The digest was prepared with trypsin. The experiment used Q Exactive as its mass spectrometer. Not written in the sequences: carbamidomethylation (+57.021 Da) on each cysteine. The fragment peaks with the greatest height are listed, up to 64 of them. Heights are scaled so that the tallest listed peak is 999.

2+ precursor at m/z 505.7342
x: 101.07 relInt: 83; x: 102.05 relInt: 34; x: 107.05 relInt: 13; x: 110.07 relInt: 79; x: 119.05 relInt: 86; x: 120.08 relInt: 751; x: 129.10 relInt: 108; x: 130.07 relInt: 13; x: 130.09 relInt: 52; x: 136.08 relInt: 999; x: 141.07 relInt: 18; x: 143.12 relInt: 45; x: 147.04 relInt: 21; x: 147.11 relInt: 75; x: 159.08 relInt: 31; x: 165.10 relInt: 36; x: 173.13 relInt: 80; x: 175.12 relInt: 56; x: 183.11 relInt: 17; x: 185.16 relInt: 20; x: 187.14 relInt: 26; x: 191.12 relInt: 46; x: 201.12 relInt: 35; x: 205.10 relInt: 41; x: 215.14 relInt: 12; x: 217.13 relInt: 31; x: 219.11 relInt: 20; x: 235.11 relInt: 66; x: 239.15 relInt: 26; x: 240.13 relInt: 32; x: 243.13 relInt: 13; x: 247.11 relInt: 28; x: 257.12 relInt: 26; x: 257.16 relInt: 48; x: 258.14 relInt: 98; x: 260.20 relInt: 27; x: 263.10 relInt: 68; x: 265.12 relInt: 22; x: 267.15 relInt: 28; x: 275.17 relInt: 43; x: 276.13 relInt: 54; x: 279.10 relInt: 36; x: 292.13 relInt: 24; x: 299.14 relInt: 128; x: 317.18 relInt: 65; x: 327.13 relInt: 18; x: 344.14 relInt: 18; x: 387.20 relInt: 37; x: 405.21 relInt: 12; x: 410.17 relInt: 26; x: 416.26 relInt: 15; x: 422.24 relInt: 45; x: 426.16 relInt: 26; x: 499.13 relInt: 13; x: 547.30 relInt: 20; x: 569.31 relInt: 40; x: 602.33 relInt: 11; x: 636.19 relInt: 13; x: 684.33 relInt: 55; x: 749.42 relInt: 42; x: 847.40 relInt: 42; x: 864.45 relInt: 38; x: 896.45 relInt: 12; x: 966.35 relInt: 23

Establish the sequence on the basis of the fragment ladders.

At charge 2+, a precursor m/z of 505.7342 gives a neutral mass of 1009.454 Da.

y ladder, read from the C-terminal end, beginning with water plus a proton (19.018):
y1 147.11: +128.09 = K
y2 275.17: +128.06 = Q
y3 422.24: +147.07 = F
y4 569.31: +147.07 = F
y5 684.33: +115.02 = D
y6 847.40: +163.07 = Y
Delta (MH+ - last y): 163.06 = Y

For the matched peptide, YYDFFQK, the calculated mass is 1009.455 Da.

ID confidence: 0.99
Fragment annotation: 101.07 (Imm-Q); 120.08 (Imm-F); 129.10 (y1-H2O); 130.09 (y1-NH3); 136.08 (Imm-Y); 147.11 (y1); 235.11 (int DF-CO); 257.16 (y2-H2O); 258.14 (y2-NH3); 263.10 (int DF); 275.17 (y2); 276.13 (int FQ); 279.10 (int YD); 299.14 (a2); 327.13 (b2); 405.21 (y3-NH3); 410.17 (int DFF); 422.24 (y3); 426.16 (int YDF); 569.31 (y4); 684.33 (y5); 847.40 (y6)